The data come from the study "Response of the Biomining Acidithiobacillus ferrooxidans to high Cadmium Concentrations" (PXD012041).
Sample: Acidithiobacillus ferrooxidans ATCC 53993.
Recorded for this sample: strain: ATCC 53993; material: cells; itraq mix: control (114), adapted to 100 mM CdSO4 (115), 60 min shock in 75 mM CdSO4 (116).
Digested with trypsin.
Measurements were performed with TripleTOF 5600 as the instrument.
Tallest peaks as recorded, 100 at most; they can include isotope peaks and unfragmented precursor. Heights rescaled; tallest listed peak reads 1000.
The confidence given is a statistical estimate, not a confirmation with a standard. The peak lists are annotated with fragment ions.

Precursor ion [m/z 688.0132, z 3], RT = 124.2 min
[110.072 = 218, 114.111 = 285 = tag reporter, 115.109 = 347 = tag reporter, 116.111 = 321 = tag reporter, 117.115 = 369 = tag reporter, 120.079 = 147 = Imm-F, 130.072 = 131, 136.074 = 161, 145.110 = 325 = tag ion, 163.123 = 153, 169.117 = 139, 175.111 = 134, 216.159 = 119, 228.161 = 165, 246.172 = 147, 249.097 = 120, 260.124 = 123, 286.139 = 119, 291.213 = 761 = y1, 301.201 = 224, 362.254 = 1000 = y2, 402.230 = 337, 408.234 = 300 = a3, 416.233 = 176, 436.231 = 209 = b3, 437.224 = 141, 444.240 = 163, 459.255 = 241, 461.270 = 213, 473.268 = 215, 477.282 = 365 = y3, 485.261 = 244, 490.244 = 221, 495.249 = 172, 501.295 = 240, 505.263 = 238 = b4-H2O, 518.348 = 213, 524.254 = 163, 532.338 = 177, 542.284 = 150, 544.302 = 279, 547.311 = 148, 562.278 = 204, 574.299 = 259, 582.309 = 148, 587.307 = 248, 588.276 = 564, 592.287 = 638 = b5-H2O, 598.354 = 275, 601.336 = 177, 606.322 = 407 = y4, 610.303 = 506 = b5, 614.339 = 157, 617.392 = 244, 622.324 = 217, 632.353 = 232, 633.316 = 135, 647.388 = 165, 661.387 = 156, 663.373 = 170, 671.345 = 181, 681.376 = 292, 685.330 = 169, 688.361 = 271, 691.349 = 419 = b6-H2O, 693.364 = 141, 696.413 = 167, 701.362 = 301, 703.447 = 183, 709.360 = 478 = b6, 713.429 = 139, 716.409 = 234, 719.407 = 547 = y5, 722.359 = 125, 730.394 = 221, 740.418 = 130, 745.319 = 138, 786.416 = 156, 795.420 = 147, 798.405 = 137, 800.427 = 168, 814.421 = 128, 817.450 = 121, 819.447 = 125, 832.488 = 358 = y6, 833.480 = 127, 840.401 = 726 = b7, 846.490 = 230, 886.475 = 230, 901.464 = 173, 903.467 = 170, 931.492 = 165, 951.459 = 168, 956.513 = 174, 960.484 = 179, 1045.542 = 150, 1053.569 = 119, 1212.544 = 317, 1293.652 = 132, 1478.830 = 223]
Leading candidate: (+144.10)-SGFSSVMMDGSLLEDAK(+144.10), probability 99%
Modified residues: an iTRAQ 4-plex tag on the N-terminus and an iTRAQ 4-plex tag on K17
Precursor error: +8.5 ppm
Explained intensity: 37%
Precursor neutral mass: 2061.018 Da
Stretches of unproven order: S1-F3, M8-S11